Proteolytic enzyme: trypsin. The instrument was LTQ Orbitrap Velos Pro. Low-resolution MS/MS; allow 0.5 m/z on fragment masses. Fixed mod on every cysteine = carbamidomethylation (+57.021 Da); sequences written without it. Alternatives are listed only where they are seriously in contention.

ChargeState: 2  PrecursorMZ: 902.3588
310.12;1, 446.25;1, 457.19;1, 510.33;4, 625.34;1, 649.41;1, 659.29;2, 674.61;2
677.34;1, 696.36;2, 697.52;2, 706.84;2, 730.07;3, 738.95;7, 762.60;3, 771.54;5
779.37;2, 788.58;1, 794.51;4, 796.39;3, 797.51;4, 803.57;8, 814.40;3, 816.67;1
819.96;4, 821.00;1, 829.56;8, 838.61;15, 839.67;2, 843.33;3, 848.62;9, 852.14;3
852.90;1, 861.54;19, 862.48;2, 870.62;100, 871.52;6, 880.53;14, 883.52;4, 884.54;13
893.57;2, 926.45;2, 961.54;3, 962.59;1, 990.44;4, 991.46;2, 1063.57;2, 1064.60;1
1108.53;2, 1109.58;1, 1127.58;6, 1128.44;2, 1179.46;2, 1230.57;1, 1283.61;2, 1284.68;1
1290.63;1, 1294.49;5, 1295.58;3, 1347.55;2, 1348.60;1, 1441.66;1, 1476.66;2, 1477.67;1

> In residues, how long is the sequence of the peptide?
Residues: 15.

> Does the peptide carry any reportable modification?
Yes, as follows: oxidation on M9 and oxidation on M12.

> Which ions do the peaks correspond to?
- 510.33: y4
- 738.95: y12^2
- 794.51: y13-H2O^2
- 796.39: b7-H2O
- 803.57: y13^2
- 814.40: b7
- 829.56: b14^2
- 843.33: y7
- 852.14: y14^2
- 961.54: b8
- 962.59: b8 13C
- 990.44: y8
- 991.46: y8 13C
- 1127.58: y9
- 1128.44: y9 13C
- 1294.49: b11
- 1295.58: b11 13C
- 1347.55: y11
- 1348.60: y11 13C

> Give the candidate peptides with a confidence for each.
#1 TPEEGYHFM[Oxidation]ADM[Oxidation]TDK (confidence 0.99)

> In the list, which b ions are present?
b7, b8, b11 and b14.

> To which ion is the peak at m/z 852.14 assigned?
m/z 852.14 is identified as y14^2, representing the last 14 residues (PEEGYHFMADMTDK), charge 2+.

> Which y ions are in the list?
y4, y7, y8, y9, y11, y12, y13 and y14.

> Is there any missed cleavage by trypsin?
There are none.